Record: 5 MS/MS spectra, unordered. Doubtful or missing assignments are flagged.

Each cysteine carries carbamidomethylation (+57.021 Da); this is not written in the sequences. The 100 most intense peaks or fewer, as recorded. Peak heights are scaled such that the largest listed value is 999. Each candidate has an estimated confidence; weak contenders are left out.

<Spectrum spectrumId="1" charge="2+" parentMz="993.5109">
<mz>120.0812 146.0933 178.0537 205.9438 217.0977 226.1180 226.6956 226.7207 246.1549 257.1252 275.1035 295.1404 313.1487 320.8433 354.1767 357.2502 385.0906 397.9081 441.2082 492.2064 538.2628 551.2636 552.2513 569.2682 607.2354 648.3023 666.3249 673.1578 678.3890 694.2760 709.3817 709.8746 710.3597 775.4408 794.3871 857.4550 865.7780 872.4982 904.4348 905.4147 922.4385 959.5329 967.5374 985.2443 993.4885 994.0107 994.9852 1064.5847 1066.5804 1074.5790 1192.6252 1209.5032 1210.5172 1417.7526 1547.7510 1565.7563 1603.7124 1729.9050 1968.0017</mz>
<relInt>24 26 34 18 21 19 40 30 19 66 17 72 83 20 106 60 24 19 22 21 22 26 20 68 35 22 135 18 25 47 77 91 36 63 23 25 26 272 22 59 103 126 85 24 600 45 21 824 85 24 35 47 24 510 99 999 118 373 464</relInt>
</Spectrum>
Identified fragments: y2 = 246.15 | y9 = 967.54 | y10 = 1064.58 | y11 = 1192.63 | y13 = 1417.75 | y13²⁺ = 709.38 | y16 = 1729.91 | b2 = 257.13 | b3 = 354.18 | b4 = 441.21 | b5 = 569.27 | b6 = 666.32 | b7 = 794.39 | b8 = 922.44 | b5-H2O = 551.26 | b5-NH3 = 552.25 | b6-H2O = 648.30 | b8-H2O = 904.43 | b8-NH3 = 905.41 | int. QP = 226.12 | int. QPS-H2O = 295.14 | int. QPS = 313.15 | int. PSQPQ = 538.26
Proposed peptide: QQPSQPQQPPPTQQAVAR, probability 0.99
Protein's organism: Homo sapiens

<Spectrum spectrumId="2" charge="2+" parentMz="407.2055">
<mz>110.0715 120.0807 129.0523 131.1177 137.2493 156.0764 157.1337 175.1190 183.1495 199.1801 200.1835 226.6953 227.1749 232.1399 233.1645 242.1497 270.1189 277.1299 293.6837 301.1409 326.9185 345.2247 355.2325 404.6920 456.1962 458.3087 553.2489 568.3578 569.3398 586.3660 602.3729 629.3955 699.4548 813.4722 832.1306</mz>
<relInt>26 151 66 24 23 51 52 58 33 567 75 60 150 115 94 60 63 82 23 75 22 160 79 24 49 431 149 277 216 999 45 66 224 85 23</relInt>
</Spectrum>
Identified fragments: y1 = 156.08 | y3 = 270.12 | y4 = 456.20 | y5 = 553.25 | y5²⁺ = 277.13 | a2 = 233.16 | Imm-H = 110.07 | Imm-F = 120.08
Proposed peptide: IFPWGGH, probability 0.75

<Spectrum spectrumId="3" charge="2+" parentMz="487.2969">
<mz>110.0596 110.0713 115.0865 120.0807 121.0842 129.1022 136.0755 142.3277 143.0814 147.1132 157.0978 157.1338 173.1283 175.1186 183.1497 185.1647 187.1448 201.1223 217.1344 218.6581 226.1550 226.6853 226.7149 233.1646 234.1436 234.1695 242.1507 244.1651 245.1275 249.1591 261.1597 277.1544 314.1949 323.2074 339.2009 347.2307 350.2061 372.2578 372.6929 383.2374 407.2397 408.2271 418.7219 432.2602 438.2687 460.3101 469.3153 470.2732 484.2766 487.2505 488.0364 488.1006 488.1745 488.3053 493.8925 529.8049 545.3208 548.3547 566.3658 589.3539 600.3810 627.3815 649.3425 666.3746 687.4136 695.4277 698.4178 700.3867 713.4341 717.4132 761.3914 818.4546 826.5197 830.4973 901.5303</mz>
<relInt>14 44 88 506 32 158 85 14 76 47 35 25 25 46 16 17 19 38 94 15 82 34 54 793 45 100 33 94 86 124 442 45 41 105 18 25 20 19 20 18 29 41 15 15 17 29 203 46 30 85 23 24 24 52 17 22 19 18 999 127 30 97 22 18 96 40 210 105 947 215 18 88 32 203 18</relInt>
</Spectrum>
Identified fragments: y1 = 147.11 | y2 = 244.17 | y3 = 372.26 | y4 = 469.32 | y5 = 566.37 | y6 = 713.43 | y7 = 826.52 | b2 = 261.16 | b3 = 408.23 | y1-H2O = 129.10 | y2-H2O = 226.16 | a2 = 233.16 | int. FP-CO = 217.13 | int. FP = 245.13 | int. PPK = 323.21 | int. FPPK = 470.27 | Imm-F = 120.08 | Imm-F isotope = 121.08 | a2 isotope = 234.17
Proposed peptide: FIFPPKPK, probability 0.75 / FLFPPKPK, probability 0.25

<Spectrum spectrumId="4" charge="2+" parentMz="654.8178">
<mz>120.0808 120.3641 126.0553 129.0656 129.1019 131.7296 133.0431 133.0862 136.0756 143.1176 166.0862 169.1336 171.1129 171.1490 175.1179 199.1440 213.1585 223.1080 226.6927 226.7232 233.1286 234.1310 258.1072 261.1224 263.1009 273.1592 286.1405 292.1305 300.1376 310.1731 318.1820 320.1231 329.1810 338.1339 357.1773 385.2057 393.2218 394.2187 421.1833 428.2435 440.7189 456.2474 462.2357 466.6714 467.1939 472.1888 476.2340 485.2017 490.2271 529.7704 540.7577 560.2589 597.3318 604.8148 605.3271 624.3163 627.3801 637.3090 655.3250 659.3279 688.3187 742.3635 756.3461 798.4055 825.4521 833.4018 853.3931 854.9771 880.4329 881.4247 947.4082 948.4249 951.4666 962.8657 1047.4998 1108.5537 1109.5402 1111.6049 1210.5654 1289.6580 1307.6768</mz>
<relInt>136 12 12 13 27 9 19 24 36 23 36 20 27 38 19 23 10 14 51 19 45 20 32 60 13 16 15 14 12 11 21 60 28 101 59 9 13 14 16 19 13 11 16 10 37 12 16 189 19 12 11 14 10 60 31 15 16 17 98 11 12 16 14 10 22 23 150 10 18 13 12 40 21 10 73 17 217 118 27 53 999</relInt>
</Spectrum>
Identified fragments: y1 = 166.09 | y6 = 756.35 | y7 = 853.39 | b2 = 129.07 | b3 = 258.11 | b4 = 357.18 | b5 = 456.25 | a4 = 329.18 | Imm-F = 120.08 | Imm-Y = 136.08
Proposed peptide: AGEVVPPAMYQF, probability 0.70

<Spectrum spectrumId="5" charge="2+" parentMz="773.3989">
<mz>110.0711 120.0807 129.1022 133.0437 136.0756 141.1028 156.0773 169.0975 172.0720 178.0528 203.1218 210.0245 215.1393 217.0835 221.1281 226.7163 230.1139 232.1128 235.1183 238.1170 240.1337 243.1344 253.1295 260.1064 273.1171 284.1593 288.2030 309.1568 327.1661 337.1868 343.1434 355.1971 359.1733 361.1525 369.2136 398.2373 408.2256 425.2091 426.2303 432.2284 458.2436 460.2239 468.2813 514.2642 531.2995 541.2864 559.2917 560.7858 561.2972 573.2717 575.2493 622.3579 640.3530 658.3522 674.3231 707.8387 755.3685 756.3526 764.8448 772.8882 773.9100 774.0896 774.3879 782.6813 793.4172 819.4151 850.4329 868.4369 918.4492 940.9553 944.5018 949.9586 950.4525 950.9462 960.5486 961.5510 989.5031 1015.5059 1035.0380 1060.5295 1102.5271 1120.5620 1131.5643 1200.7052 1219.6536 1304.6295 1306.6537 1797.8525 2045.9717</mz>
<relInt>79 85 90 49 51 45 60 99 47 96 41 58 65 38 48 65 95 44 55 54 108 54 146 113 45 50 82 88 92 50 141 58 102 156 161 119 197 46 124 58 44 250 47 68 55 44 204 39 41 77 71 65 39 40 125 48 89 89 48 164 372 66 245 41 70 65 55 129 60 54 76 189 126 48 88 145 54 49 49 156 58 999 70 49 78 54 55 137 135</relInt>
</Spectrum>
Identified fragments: y1 = 156.08 | y2 = 253.13 | y4 = 425.21 | y8 = 793.42 | y11 = 1120.56 | y11²⁺ = 560.79 | y12 = 1219.65 | y13 = 1306.65 | b2 = 169.10 | b3 = 240.13 | b4 = 327.17 | b5 = 426.23 | b9 = 850.43 | y2-H2O = 235.12 | b4-H2O = 309.16 | b5-H2O = 408.23 | a2 = 141.10 | a5 = 398.24 | int. SVP = 284.16 | int. PASV = 355.20 | int. PTAV = 369.21 | Imm-H = 110.07
Proposed peptide: APASVPETPTAVTAPH, probability 0.99
Protein's organism: Homo sapiens

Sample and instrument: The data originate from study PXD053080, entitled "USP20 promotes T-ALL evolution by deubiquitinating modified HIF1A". The sample is from Homo sapiens. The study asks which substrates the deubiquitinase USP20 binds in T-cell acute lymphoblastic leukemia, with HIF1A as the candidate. Proteins were cut into peptides with trypsin. Run on Orbitrap Exploris 480. Processing: isotope clusters collapsed and converted to charge 1; other peaks left as measured.